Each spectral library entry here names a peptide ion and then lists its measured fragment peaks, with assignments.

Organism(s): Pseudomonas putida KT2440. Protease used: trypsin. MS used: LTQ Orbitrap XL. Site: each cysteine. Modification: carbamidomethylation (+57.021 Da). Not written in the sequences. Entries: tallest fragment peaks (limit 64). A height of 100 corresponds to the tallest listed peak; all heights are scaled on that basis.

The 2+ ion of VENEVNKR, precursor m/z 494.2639
pic 72.082 / 100 "immonium V", pic 102.055 / 6 "immonium E"
pic 175.119 / 28 "y1", pic 201.124 / 62 "a2"
pic 229.119 / 42 "b2", pic 244.093 / 5 "internal EN"
pic 380.211 / 31 "y6++", pic 417.261 / 11 "y3"
pic 435.725 / 23 "y7-H2O++", pic 444.729 / 29 "y7++"
pic 484.754 / 6, pic 485.243 / 25
pic 516.325 / 23 "y4", pic 645.375 / 3 "y5"
pic 759.410 / 68 "y6", pic 888.454 / 19 "y7"
Conf.: high